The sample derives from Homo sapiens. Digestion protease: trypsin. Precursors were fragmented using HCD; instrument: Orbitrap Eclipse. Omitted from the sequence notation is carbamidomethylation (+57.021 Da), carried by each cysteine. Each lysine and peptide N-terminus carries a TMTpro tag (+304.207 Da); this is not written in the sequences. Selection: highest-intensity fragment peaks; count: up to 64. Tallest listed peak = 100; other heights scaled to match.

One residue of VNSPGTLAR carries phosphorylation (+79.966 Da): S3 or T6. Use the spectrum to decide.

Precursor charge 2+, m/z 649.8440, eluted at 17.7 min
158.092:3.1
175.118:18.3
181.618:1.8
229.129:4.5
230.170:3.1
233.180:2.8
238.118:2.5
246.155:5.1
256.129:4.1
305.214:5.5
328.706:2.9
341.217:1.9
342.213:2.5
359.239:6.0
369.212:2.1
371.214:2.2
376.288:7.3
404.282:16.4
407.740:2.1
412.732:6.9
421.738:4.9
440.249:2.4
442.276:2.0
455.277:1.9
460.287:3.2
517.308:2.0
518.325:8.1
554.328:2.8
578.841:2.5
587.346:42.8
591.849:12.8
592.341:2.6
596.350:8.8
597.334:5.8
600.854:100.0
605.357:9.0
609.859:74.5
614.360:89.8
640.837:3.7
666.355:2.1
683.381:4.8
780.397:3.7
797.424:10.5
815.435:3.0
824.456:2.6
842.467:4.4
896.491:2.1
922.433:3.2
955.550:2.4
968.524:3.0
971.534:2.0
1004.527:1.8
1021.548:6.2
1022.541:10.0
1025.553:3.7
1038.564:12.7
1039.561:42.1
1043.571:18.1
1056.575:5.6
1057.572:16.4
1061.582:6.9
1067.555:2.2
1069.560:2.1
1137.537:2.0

The site turns out to be S3: VNS[+79.9663]PGTLAR. Supporting ion data: y4+ at 460.287, y5+ at 517.308 and y6+ at 614.360. Fit: S3, not T6.

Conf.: 0.99
Annotated peaks:
175.118  y1+
246.155  y2+
359.239  y3+
460.287  y4+
517.308  y5+
614.360  y6+
404.282  b1+
518.325  b2+
158.092  y1-NH3+
229.129  y2-NH3+
342.213  y3-NH3+
442.276  y4-H2O+
596.350  y6-H2O+
597.334  y6-NH3+
683.381  y7-H3PO4+
797.424  y8-H3PO4+
587.346  b3-H3PO4+
842.467  b6-H3PO4+
922.433  b6-H2O+
955.550  b7-H3PO4+
376.288  a1+
600.854  parent-H3PO4++
640.837  parent-H2O++
238.118  internal-PGT-H2O
256.129  internal-PGT
369.212  internal-PGTL
440.249  internal-PGTLA
305.214  intact tag